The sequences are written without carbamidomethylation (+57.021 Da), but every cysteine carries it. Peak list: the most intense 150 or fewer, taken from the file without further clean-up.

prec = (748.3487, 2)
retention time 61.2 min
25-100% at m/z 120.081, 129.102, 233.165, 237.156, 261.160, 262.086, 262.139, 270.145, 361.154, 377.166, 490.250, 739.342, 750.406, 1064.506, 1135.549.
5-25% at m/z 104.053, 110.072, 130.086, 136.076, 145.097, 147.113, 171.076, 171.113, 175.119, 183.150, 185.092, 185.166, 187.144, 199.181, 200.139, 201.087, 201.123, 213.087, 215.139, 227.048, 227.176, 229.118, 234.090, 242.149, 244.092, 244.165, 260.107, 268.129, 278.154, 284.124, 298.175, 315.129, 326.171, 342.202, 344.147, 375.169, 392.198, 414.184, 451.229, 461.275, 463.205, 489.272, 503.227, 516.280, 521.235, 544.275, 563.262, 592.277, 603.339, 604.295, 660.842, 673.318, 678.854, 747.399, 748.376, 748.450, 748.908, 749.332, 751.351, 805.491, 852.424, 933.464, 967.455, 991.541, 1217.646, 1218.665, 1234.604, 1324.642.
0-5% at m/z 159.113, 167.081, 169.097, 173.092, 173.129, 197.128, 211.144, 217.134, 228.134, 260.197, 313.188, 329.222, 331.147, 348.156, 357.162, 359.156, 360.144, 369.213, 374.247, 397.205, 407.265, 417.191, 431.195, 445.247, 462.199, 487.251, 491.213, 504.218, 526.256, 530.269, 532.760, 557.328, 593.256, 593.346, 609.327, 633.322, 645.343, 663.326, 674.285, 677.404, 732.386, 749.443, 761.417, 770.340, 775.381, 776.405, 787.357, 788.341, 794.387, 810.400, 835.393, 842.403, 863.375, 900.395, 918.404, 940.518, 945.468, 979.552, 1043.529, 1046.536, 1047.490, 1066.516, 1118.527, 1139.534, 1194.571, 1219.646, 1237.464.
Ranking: {"TCVAPDIFAENMK": "near certain, 99%"}
Chemical formula: C64H102N16O21S2; Calculated mass: 1494.6847 Da; Intensity explained: 36%; Cleavages seen: 11 of 12; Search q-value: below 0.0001; Precursor neutral mass: 1494.683 Da
Interpreted peaks:
- 147.113: y1
- 278.154: y2
- 392.198: y3
- 521.235: y4
- 592.277: y5
- 739.342: y6
- 852.424: y7
- 967.455: y8
- 1064.506: y9
- 532.760: y9 2+
- 1135.549: y10
- 1234.604: y11
- 262.086: b2
- 361.154: b3
- 129.102: y1-H2O
- 130.086: y1-NH3
- 375.169: y3-NH3
- 503.227: y4-H2O
- 504.218: y4-NH3
- 835.393: y7-NH3
- 1047.490: y9-NH3
- 1118.527: y10-NH3
- 414.184: b4-H2O
- 234.090: a2
- 284.124: int APD
- 315.129: int AEN
- 326.171: int PDI
- 348.156: int FAE
- 397.205: int APDI
- 462.199: int FAEN
- 544.275: int PDIFA
- 673.318: int PDIFAE
- 104.053: imm(M)
- 120.081: imm(F)

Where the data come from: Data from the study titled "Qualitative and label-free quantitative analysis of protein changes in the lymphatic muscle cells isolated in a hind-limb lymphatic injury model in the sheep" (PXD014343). The sample under study is from Ovis aries. The sample: material: primary lymphatic muscle cells (cultured); medium: DMEM high glucose with 10% fetal bovine serum; pooling: cells pooled from three sheep by leg of origin. Proteins were proteolysed with trypsin. Run on Q Exactive.